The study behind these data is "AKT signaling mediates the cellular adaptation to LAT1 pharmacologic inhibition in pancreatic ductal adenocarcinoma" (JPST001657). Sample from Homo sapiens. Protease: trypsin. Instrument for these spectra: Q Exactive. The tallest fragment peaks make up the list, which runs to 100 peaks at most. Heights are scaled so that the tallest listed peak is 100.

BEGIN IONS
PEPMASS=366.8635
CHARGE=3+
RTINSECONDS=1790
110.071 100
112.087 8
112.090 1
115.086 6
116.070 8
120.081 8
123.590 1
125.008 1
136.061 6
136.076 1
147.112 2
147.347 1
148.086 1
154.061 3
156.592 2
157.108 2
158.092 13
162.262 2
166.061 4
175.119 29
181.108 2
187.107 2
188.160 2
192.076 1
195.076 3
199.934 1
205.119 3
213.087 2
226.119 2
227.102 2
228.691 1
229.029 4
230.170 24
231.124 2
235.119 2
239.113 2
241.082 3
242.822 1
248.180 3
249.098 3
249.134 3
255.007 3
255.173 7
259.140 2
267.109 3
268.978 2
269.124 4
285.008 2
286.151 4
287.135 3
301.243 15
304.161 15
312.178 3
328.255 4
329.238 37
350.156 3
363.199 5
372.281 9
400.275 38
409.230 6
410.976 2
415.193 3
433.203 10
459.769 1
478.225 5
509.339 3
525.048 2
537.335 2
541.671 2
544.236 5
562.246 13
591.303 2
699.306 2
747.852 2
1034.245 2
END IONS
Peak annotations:
- y1, 175.119
- y2, 304.161
- y3, 433.203
- y4, 562.246
- y5, 699.306
- y5²⁺, 350.156
- b1, 329.238
- b2, 400.275
- b3, 537.335
- y1-H2O, 157.108
- y1-NH3, 158.092
- y2-H2O, 286.151
- y2-NH3, 287.135
- y3-H2O, 415.193
- y4-H2O, 544.236
- a1, 301.243
- a2, 372.281
- a3, 509.339
- int. HE-CO, 239.113
- int. HE-H2O, 249.098
- int. HE, 267.109
- imm. H, 110.071
- imm. R-NH3, 112.087
- tag ion, 230.170
Best candidate: [+229.1629]-VAHEEER
Conf.: 0.99
PTMs: a TMT 6/10/11-plex tag on the N-terminus
Molecular formula: C43[13C]4H76N13[15N]O16
Theoretical neutral mass: 1097.5668 Da
Precursor error: +1.7 ppm
Bond coverage: 6 of 6
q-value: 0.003
From protein: Nestin (NES, P48681)
Species: Homo sapiens
Precursor neutral mass: 1097.569 Da
Stretches of unproven order: none